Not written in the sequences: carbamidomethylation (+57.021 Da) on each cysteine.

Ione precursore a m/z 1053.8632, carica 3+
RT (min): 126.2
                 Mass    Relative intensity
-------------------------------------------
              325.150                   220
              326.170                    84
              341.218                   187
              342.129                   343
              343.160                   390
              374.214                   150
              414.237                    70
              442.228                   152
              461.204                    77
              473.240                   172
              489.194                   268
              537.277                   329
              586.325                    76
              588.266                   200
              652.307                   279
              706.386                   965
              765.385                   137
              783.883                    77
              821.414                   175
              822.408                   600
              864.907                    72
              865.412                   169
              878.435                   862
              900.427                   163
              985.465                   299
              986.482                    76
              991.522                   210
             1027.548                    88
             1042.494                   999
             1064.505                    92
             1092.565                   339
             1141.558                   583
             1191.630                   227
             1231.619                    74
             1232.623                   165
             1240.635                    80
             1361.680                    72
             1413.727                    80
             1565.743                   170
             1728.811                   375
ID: EVNVPVEFIGFSIPDEFVVGYGIDYAQR, probability 99%
Mods: none
Elemental formula: C148H215N33O44
Precursor error: +2.4 ppm
Explained intensity: 60%
Cleavages seen: 14 of 27
Source protein: Hypoxanthine phosphoribosyltransferase (hpt, P0A9M2)
Position in protein: 136-163
Fragment ions: 325.150 [b3-H2O+] | 326.170 [int(PVE)] | 342.129 [int(PDE)] | 343.160 [b3+] | 374.214 [y3+] | 414.237 [a4+] | 442.228 [b4+] | 473.240 [int(PVEF)] | 489.194 [int(PDEF)] | 537.277 [y4+] | 586.325 [int(PVEFI)] | 588.266 [int(PDEFV)] | 652.307 [y5+] | 765.385 [y6+] | 822.408 [y7+] | 864.907 [y15++] | 985.465 [y8+] | 1027.548 [b9+] | 1042.494 [y9+] | 1141.558 [y10+] | 1231.619 [b11+] | 1240.635 [y11+] | 1413.727 [b13-H2O+] | 1728.811 [y15+]

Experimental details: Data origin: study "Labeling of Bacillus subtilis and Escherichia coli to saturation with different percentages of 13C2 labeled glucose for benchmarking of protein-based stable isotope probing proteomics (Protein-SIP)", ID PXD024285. Organisms in this study: Escherichia coli and Bacillus subtilis subsp. subtilis 6051-HGW. Sample details: strain: K12; material: cells; medium: M9 minimal medium with glucose; treatment: glucose-2-13C labeling; dose: 0% 13C2 glucose (natural abundance). Cleaved with trypsin. Fragmentation by HCD; spectra measured on Q Exactive Plus.